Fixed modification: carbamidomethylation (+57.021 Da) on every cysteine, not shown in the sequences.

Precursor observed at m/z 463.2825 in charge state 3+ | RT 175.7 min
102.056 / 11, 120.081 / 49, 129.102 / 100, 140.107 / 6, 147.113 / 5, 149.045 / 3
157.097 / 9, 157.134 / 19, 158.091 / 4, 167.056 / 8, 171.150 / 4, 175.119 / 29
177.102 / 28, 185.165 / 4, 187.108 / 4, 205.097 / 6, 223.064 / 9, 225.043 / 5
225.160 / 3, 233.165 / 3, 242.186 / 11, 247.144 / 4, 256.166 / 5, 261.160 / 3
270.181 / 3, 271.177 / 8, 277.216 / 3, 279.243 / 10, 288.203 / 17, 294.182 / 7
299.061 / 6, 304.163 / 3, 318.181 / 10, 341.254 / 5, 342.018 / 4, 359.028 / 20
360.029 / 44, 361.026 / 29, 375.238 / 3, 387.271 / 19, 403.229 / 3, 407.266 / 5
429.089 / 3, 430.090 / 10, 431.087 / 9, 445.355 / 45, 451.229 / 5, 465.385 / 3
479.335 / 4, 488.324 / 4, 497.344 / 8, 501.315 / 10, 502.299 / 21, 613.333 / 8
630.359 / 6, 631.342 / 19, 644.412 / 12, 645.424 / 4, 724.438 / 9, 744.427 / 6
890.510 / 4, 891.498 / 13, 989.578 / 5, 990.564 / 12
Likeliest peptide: GVLKVFLEN(deam)VIR
Chance of being right: 0.99
Alternatives: none in contention
Mods: deamidation on N9 | Molecular formula: C65H110N16O17 | Calculated mass: 1386.8235 Da | Precursor error: +1.6 ppm | Share of listed intensity explained: 51% | Backbone bonds with an ion: 10 of 11
Ion assignments:
ion	m/z
y1	175.119
y2	288.203
y3	387.271
y4	502.299
y5	631.342
y6	744.427
y7	891.498
y8	990.564
b2	157.097
b3	270.181
b5	497.344
b6	644.412
y1-NH3	158.091
y2-NH3	271.177
y5-H2O	613.333
b5-H2O	479.335
a2	129.102
a3	242.186
internal-FL-CO	233.165
internal-VF	247.144
internal-FL	261.160
internal-VLK	341.254
internal-KVF	375.238
internal-LKVF	488.324
imm E	102.056
imm F	120.081

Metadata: The origin of the sample is Homo sapiens. Sample conditions: material: peripheral blood mononuclear cells; treatment: untreated control; extract: nuclear proteins; method: Q Exactive LC-MS/MS. The protease here was trypsin. For these spectra the fragmentation method was HCD.